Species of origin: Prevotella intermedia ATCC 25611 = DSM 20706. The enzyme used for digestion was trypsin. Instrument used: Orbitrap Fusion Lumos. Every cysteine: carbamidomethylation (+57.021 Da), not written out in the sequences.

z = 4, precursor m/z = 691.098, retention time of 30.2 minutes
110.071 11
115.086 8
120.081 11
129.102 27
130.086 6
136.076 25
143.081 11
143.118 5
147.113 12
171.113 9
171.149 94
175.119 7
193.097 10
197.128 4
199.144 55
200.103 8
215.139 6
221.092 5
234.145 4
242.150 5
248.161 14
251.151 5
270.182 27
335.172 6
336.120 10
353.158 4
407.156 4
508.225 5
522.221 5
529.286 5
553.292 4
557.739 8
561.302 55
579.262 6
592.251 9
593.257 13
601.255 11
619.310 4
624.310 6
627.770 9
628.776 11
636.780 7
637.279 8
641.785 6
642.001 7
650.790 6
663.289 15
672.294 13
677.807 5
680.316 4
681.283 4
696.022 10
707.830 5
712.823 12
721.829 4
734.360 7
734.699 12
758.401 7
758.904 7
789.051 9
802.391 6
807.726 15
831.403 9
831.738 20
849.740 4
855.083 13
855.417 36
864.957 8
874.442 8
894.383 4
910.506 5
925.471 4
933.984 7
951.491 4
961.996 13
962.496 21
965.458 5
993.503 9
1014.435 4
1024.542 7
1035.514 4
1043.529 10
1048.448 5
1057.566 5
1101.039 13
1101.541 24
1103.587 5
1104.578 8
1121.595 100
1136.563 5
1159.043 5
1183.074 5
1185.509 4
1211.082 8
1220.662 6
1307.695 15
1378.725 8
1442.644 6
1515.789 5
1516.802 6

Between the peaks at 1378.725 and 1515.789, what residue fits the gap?
The spacing of 137.064 matches histidine (H), whose residue mass is 137.059.

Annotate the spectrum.
y1 +K at 147.113, y2 +T at 248.161, y7 at 910.506, y8 +N at 1024.542, y9 +P at 1121.595, y10 +V at 1220.662, y11 +S at 1307.695, y12 +A at 1378.725, y13 +H at 1515.789, y13++ at 758.401, y15++ +NV at 864.957, y17++ +GH at 961.996, y18++ +Y at 1043.529, y18+++ at 696.022, y19++ +D at 1101.039, y19+++ at 734.360, y21++ +GY at 1211.082, y21+++ at 807.726, y22+++ +A at 831.403, y23+++ +A at 855.083, b2 +VV at 199.144, b3 +A at 270.182, b6 +AGY at 561.302, y1-H2O at 129.102, y1-NH3 at 130.086, y9-H2O at 1103.587, y9-NH3 at 1104.578, a2 at 171.149, int(AA-CO) at 115.086, int(AA) at 143.081, int(VA-CO) at 143.118, int(VA) at 171.113, int(GY-CO) at 193.097, int(VP) at 197.128, int(AAG) at 200.103, int(GY) at 221.092, int(VAA) at 242.150, int(GYD) at 336.120, int(AGYD) at 407.156, imm H at 110.071, imm Y at 136.076, y19+++ iso1 at 734.699, y13++ iso1 at 758.904, y22+++ iso1 at 831.738, y23+++ iso1 at 855.417, y17++ iso1 at 962.496, y19++ iso1 at 1101.541, y13 iso1 at 1516.802

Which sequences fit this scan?
VVAAGYDYGHNVHASVPNTYRIETK
Match confidence: 0.99

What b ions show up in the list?
b2, b3 and b6.